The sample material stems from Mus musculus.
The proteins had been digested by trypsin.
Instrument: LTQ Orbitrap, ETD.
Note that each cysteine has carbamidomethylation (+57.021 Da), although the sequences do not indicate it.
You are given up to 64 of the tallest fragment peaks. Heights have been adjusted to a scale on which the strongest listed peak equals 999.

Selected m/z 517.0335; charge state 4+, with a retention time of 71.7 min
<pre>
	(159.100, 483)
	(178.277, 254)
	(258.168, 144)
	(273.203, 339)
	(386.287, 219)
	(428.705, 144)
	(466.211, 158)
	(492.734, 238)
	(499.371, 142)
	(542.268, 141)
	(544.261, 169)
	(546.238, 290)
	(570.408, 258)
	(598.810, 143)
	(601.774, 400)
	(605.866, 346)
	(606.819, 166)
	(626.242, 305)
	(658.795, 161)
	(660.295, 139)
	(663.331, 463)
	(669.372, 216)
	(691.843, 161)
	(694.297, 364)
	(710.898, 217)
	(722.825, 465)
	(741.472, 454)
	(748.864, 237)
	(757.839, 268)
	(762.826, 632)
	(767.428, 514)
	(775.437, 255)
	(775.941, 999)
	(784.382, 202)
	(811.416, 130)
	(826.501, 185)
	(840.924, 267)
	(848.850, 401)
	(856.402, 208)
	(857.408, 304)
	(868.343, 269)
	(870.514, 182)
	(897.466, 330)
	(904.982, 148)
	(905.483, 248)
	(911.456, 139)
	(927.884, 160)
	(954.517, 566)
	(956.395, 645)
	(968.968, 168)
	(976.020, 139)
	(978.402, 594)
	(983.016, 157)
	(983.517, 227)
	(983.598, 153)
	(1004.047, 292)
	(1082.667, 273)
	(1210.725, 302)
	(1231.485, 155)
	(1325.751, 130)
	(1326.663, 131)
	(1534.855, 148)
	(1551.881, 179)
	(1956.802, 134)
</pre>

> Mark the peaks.
z1 at 159.100, z2 at 258.168, c2 at 273.203, c3 at 386.287, z7(2+) at 428.705, z8(2+) at 492.734, c4 at 499.371, z9(2+) at 542.268, c5 at 570.408, z10(2+) at 598.810, c11(2+) at 605.866, z11(2+) at 663.331, z12(2+) at 691.843, c7 at 741.472, z13(2+) at 748.864, z14(2+) at 784.382, z15(2+) at 840.924, z7 at 856.402, z7+H at 857.408, c8 at 870.514, z16(2+) at 897.466, c16(2+) at 904.982, c16(2+) isotope at 905.483, c17(2+) at 954.517, c9 at 983.598, c10 at 1082.667, c11 at 1210.725, c12 at 1325.751, z11+H at 1326.663

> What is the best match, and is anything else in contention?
{"VRILANGEIVQDDDPRVR": "firm"}

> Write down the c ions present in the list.
c2, c3, c4, c5, c7, c8, c9, c10, c11, c12, c16 and c17.

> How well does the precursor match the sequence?
Compared with the calculated m/z (517.0342), the error amounts to -1.3 ppm.

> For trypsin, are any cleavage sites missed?
Cleavage did not occur after R2 and R16; the total is 2.

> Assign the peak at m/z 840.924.
At m/z 840.924 the ion is z15(2+), which denotes the last 15 residues (LANGEIVQDDDPRVR), charge 2+.